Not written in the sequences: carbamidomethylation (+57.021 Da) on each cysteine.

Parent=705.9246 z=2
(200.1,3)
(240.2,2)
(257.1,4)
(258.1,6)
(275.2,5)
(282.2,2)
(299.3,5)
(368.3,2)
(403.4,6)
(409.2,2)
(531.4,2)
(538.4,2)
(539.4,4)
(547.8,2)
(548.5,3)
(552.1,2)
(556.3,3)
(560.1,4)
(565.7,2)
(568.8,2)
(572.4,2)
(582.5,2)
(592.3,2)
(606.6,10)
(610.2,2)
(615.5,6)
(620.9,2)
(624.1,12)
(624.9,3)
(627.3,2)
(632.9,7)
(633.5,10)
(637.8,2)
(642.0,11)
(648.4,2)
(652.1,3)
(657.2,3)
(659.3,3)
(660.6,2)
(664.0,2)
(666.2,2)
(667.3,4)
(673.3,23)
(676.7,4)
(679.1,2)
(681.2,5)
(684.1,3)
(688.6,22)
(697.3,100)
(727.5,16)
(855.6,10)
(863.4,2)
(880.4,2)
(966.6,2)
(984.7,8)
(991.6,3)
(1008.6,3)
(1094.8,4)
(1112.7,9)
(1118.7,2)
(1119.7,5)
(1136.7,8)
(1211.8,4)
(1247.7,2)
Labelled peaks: y2 at 275.2, y3 at 403.4, y4 at 531.4, y6 at 727.5, y7 at 855.6, y8 at 984.7, y9 at 1112.7, y10 at 1211.8, y10++ at 606.6, y11++ at 642.0, b2 at 200.1, b3 at 299.3, b5 at 556.3, b8 at 880.4, b9 at 1008.6, b10 at 1136.7, y2-H2O at 257.1, y2-NH3 at 258.1, y8-H2O at 966.6, y9-H2O at 1094.8, b3-NH3 at 282.2, b6-NH3 at 667.3, b9-NH3 at 991.6, b10-H2O at 1118.7, b10-NH3 at 1119.7, b11-H2O++ at 624.1, prec-H2O++ at 697.3
Best candidate: QAVQEKPVKKQK [near certain]
Molecular formula: C62H111N19O18
Calculated mass: 1409.8354 Da
Precursor error: -0.6 ppm
Matched intensity: 63%
Protein: Activated RNA polymerase II transcriptional coactivator p15 (SUB1, A0A6J0UU21)
Position in protein: 37-48
Species: Pogona vitticeps
Measured neutral mass: 1409.835 Da
Residues whose order the peaks leave open: P7-V8, Q11-K12

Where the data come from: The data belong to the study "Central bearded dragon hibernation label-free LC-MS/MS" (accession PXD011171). The sample comes from Pogona vitticeps. Digested with trypsin. MS used: Orbitrap Fusion Lumos. MS2 resolution: low (0.5 m/z tolerance).